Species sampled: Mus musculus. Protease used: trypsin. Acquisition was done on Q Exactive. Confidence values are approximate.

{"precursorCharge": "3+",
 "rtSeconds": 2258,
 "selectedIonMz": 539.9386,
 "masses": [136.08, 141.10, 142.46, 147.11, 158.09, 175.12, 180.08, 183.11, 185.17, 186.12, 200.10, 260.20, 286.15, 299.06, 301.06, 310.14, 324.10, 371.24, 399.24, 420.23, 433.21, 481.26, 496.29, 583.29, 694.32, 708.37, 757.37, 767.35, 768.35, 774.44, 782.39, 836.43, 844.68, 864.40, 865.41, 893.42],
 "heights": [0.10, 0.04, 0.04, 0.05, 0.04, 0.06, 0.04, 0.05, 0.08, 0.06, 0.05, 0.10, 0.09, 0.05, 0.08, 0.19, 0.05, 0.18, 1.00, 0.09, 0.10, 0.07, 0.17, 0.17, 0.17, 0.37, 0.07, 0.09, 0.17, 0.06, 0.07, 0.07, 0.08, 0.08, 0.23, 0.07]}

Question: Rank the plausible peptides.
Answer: RELPPDQAQYC[+57.0215]IK
ID confidence: confident

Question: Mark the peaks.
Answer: immonium Y = 136.08, y1 = 147.11, internal-QA = 200.10, y2 = 260.20, b2 = 286.15, internal-PPD = 310.14, internal-YC[+57.0215] = 324.10, a3 = 371.24, b3 = 399.24, y3 = 420.23, b4 = 496.29, y4 = 583.29, y5-NH3 = 694.32, b6 = 708.37, y6 = 782.39, b7 = 836.43, y7-NH3 = 893.42

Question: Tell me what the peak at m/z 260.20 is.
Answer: Identity of m/z 260.20: y2 - the last 2 residues (IK), charge 1+.